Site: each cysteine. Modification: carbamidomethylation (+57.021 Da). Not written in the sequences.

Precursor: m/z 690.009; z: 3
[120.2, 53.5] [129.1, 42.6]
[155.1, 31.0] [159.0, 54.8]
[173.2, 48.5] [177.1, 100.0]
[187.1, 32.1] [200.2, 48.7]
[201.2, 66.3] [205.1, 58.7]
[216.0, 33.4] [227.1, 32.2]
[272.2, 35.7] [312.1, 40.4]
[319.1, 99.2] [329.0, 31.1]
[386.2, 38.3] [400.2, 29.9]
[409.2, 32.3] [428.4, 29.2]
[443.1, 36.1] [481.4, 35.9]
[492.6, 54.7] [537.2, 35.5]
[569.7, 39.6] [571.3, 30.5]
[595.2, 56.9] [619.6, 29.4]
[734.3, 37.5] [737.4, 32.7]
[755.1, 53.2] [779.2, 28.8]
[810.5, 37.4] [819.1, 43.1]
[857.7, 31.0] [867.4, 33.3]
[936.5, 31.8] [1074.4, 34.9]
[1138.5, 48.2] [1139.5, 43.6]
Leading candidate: GFNIQSLAVGATEQKDM(+15.99)SR (90%)
Formula: C86H142N26O31S
Intensity explained: 35%
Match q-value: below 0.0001
Protein: Acetolactate synthase small subunit (ilvH, A0QUX7)
Protein positions: 32-50
Taxon: Mycolicibacterium smegmatis
Measured neutral mass: 2067.005 Da
Residues whose order the peaks leave open: G1-F2, S6-A8, G10-D16, M17-R19
Assigned peaks:
[120.2, 53.5] [immonium F] [129.1, 42.6] [?]
[155.1, 31.0] [?] [159.0, 54.8] [?]
[173.2, 48.5] [?] [177.1, 100.0] [a2]
[187.1, 32.1] [?] [200.2, 48.7] [?]
[201.2, 66.3] [?] [205.1, 58.7] [b2]
[216.0, 33.4] [?] [227.1, 32.2] [?]
[272.2, 35.7] [?] [312.1, 40.4] [?]
[319.1, 99.2] [b3] [329.0, 31.1] [?]
[386.2, 38.3] [?] [400.2, 29.9] [?]
[409.2, 32.3] [y3] [428.4, 29.2] [?]
[443.1, 36.1] [?] [481.4, 35.9] [?]
[492.6, 54.7] [?] [537.2, 35.5] [?]
[569.7, 39.6] [y10(2+)] [571.3, 30.5] [?]
[595.2, 56.9] [?] [619.6, 29.4] [y11(2+)]
[734.3, 37.5] [?] [737.4, 32.7] [?]
[755.1, 53.2] [y14(2+)] [779.2, 28.8] [?]
[810.5, 37.4] [?] [819.1, 43.1] [y15(2+)]
[857.7, 31.0] [?] [867.4, 33.3] [?]
[936.5, 31.8] [?] [1074.4, 34.9] [?]
[1138.5, 48.2] [y10] [1139.5, 43.6] [y10+i]

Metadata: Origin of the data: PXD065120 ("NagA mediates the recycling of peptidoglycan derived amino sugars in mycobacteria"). The sample was sourced from Mycolicibacterium smegmatis. Sample conditions: material: whole cells; medium: Middlebrook 7H9; time: mid-exponential phase (OD600 0.8); genotype: nagA deletion mutant. Digestion of the proteins employed trypsin. Instrument of acquisition: Orbitrap Fusion. Fragment masses are of low resolution, good to about 0.5 m/z.